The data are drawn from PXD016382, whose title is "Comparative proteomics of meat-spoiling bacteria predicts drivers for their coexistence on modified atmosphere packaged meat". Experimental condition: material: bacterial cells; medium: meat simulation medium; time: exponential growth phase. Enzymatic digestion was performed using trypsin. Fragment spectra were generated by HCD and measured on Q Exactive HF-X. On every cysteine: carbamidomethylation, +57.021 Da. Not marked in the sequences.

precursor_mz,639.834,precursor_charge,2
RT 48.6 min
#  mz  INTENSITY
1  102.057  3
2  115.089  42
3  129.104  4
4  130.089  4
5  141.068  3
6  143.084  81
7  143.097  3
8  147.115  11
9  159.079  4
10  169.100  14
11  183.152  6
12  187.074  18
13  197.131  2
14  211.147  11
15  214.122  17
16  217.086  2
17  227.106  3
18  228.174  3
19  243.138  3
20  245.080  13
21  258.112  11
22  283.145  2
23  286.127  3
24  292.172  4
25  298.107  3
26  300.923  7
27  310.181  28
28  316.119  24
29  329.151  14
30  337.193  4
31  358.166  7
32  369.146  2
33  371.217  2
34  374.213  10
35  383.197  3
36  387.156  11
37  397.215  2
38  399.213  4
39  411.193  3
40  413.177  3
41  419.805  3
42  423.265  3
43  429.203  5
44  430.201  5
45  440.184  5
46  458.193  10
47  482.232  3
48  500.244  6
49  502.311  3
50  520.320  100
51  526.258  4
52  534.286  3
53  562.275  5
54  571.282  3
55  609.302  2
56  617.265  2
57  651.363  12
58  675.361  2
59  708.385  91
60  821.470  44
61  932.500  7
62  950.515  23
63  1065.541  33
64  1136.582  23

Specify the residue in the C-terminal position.
K, lysine.

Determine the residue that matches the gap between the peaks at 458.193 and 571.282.
A gap of 113.089 fits leucine or isoleucine (L/I), residue mass 113.084.

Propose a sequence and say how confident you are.
AAADELGMPLYK
P(correct): 0.99

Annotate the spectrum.
102.06 is imm E | 115.09 is a2 | 129.10 is y1-H2O | 130.09 is y1-NH3 | 143.08 is b2 | 147.12 is y1 | 159.08 is int(AD-CO) | 183.15 is int(PL-CO) | 187.07 is int(AD) | 211.15 is int(PL) | 214.12 is b3 | 217.09 is int(DE-CO) | 243.14 is int(EL) | 245.08 is int(DE) | 258.11 is int(AAD) | 286.13 is int(GMP) | 292.17 is y2-H2O | 298.11 is int(ADE-H2O) | 310.18 is y2 | 316.12 is int(ADE) | 329.15 is b4 | 358.17 is int(DEL) | 374.21 is int(PLY) | 387.16 is int(AADE) | 399.21 is int(LGMP) | 423.27 is y3 | 429.20 is int(ADEL) | 430.20 is a5 | 440.18 is b5-H2O | 458.19 is b5 | 502.31 is y4-H2O | 520.32 is y4 | 571.28 is b6 | 651.36 is y5 | 708.39 is y6 | 821.47 is y7 | 932.50 is y8-H2O | 950.52 is y8 | 1065.54 is y9 | 1136.58 is y10